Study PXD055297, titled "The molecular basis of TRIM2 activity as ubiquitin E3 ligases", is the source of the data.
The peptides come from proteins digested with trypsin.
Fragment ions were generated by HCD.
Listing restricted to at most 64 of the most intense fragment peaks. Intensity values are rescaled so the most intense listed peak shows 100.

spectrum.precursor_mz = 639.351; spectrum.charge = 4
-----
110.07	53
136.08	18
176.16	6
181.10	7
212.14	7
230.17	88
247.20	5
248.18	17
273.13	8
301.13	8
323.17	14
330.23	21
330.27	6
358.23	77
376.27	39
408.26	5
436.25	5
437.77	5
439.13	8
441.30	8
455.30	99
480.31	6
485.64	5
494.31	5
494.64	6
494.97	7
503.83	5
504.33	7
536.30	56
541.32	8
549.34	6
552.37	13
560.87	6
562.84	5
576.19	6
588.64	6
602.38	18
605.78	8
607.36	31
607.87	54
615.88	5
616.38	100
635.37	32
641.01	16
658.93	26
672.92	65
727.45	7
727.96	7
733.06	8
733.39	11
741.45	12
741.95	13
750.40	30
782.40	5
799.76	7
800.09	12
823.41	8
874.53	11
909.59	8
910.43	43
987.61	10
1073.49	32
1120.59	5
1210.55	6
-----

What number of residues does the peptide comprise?
Number of residues: 15.

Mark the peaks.
376.27 (y1 +K(tmt)); 536.30 (y2 +C(cam)); 635.37 (y3 +V); 750.40 (y4 +D); 910.43 (y5 +C(cam)); 1073.49 (y6 +Y); 1210.55 (y7 +H); 605.78 (y7²⁺); 823.41 (y11²⁺); 733.06 (y14³⁺ +PPK(tmt)); 358.23 (b1 +(tmt)-Q); 909.59 (b4 +PPK(tmt)); 455.30 (b4²⁺); 503.83 (b5²⁺ +P); 616.38 (b7²⁺ +PQ); 672.92 (b8²⁺ +I); 741.45 (b9²⁺ +H); 494.64 (b9³⁺); 607.87 (b7-NH3²⁺); 330.23 (a1); 273.13 (internal HY-CO); 301.13 (internal HY); 323.17 (internal PPQ); 436.25 (internal PPQI); 439.13 (internal YC(cam)D); 552.37 (internal PPK(tmt)); 576.19 (internal HYC(cam)D); 110.07 (H immonium); 136.08 (Y immonium); 230.17 (cleaved tag); 494.97 (b9³⁺ isotope); 733.39 (y14³⁺ isotope); 741.95 (b9²⁺ isotope)

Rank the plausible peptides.
- (tmt)-QPPK(tmt)PPQIHYC(cam)DVC(cam)K(tmt): near certain, 99%

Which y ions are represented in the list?
y1, y2, y3, y4, y5, y6, y7, y11 and y14.

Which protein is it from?
Zinc finger RNA-binding protein (ZFR, Q96KR1, Homo sapiens), residues 323 to 337; it is shared, with other genes numbering 1.

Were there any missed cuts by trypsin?
No site was missed.